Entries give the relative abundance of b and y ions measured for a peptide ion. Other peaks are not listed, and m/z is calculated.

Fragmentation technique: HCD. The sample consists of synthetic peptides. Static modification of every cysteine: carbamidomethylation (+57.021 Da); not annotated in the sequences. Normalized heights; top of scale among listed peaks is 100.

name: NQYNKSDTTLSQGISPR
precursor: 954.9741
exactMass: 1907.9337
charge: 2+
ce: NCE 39
mz_array: [175.12, 243.11, 272.17, 359.20, 406.17, 529.31, 657.37, 735.34, 744.40, 857.48, 958.53, 1059.58, 1174.61, 1261.64, 1389.73, 1503.78, 1666.84]
intensity_array: [18, 81, 27, 20, 19, 19, 15, 5, 43, 23, 32, 63, 45, 100, 21, 24, 15]
assignment: ["y1", "b2", "y2", "y3", "b3", "y5", "y6", "b6", "y7", "y8", "y9", "y10", "y11", "y12", "y13", "y14", "y15"]

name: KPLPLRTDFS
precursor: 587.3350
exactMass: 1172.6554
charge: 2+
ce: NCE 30
mz_array: [106.05, 226.15, 253.12, 339.24, 403.77, 418.22, 436.29, 461.28, 474.76, 523.29, 534.81, 549.38, 625.29, 705.48, 738.38, 835.43, 921.55, 948.51, 1045.57, 1068.62]
intensity_array: [2, 14, 2, 24, 1, 14, 1, 21, 3, 14, 10, 1, 2, 1, 3, 100, 2, 30, 74, 1]
assignment: ["y1", "b2", "y2", "b3", "b7^2", "y7^2", "b4", "b8^2", "y8^2", "y9^2", "b9^2", "b5", "y5", "b6", "y6", "y7", "b8", "y8", "y9", "b9"]

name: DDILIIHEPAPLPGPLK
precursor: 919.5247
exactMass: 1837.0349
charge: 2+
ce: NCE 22
mz_array: [147.11, 344.15, 414.27, 457.23, 511.32, 570.31, 634.87, 683.40, 691.41, 721.46, 747.96, 789.93, 804.50, 820.46, 862.01, 889.55, 949.50, 1018.59, 1117.59, 1155.65, 1268.74, 1327.73]
intensity_array: [22, 21, 8, 38, 50, 59, 15, 30, 14, 9, 9, 16, 56, 38, 10, 100, 90, 37, 12, 68, 43, 35]
assignment: ["y1", "b3", "y4", "b4", "y5", "b5", "y12^2", "b6", "y13^2", "y7", "y14^2", "b15^2", "y15^2", "b7", "y16^2", "y9", "b8", "y10", "b10", "y11", "y12", "b12"]